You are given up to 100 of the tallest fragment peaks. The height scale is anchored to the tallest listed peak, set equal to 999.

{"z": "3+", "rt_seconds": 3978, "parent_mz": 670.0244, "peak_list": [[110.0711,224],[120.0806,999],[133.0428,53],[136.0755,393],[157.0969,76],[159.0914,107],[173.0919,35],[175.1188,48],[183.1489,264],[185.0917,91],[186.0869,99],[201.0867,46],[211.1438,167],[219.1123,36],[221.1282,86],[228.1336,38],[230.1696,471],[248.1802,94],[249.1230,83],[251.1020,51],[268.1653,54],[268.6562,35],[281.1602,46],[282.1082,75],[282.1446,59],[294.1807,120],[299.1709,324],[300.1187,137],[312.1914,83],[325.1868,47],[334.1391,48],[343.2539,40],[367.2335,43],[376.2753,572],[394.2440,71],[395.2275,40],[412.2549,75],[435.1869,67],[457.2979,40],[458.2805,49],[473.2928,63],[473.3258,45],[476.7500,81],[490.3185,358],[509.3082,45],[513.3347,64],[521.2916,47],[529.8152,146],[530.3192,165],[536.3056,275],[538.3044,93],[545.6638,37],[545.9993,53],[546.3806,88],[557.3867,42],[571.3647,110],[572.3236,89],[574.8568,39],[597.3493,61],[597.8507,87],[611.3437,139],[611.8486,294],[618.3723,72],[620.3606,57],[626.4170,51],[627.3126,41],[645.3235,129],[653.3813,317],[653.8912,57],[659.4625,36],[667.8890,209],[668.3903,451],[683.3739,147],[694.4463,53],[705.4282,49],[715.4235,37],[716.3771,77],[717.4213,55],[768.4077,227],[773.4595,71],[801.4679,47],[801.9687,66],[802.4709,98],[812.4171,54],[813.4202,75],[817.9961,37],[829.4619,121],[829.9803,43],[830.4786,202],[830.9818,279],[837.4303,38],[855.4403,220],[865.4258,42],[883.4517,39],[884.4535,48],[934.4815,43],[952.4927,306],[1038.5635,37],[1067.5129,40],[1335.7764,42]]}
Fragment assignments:
| m/z | ion |
|---|---|
| 376.2753 | y1 |
| 490.3185 | y2 |
| 653.3813 | y3 |
| 768.4077 | y4 |
| 855.4403 | y5 |
| 952.4927 | y6 |
| 476.7500 | y6(2+) |
| 1067.5129 | y7 |
| 186.0869 | b2 |
| 299.1709 | b3 |
| 412.2549 | b4 |
| 509.3082 | b5 |
| 473.2928 | y2-17 |
| 837.4303 | y5-18 |
| 934.4815 | y6-18 |
| 281.1602 | b3-18 |
| 282.1446 | b3-17 |
| 394.2440 | b4-18 |
| 395.2275 | b4-17 |
| 705.4282 | b7-18 |
| 1038.5635 | b10-18 |
| 282.1082 | internal DPS-18 |
| 294.1807 | internal PLT-18 |
| 300.1187 | internal DPS |
| 312.1914 | internal PLT |
| 334.1391 | internal FAD |
| 435.1869 | internal TFAD |
| 645.3235 | internal PLTFAD |
| 120.0806 | Imm-F |
| 136.0755 | Imm-Y |
| 230.1696 | whole tag |
Matches:
#1 QGLLPLTFADPSDYNK[TMT6plex] - 99%
Theoretical neutral mass: 2007.0516 Da | Precursor error: -0.1 ppm | Protein's organism: Mus musculus | Precursor neutral mass: 2007.051 Da | Order not shown by the fragments: Q1-G2, L6-A9

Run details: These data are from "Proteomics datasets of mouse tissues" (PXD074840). This one is from Mus musculus. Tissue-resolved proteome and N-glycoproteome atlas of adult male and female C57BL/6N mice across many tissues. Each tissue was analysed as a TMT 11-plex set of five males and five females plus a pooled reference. Tissue lysis in RIPA, acetone precipitation, trypsin digestion, TMT11plex labelling, ZIC-HILIC glycopeptide enrichment; Vanquish Neo nanoLC, Orbitrap Exploris 240, DDA stepped HCD. The sample: strain: C57BL/6N; sex: male and female mixed in TMT set. The sample was digested using trypsin. The instrument was Orbitrap Exploris 240, and the fragmentation method was HCD.